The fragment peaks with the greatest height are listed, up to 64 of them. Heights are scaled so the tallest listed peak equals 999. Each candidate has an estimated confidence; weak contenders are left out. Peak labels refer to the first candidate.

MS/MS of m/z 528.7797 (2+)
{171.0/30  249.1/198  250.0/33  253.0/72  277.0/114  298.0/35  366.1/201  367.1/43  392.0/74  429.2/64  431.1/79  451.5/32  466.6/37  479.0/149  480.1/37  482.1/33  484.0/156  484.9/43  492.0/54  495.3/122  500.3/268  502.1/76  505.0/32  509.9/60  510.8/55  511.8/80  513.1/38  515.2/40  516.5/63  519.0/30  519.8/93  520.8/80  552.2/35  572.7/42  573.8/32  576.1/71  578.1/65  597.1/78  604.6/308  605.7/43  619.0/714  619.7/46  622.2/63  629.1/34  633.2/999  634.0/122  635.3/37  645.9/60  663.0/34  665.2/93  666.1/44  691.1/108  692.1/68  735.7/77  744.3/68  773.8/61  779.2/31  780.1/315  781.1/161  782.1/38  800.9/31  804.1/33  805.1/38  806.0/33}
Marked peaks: {"y(2)": 253.0, "y(3)": 366.1, "y(4)": 479.0, "y(5)": 665.2, "y(6)": 780.1, "b(2)": 277.0, "b(3)": 392.0, "b(4)": 578.1, "b(5)": 691.1, "a(2)": 249.1, "prec-H2O(2+)": 519.8, "y(3)+i": 367.1, "y(4)+i": 480.1, "y(5)+i": 666.1, "y(6)+i": 781.1}
Best candidate: YLDWILPH
Match confidence: 0.95
Calculated mass: 1055.5440 Da

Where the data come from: The sample was digested using trypsin. The fragments were produced by CID. Expect fragment mass errors of up to 0.5 m/z.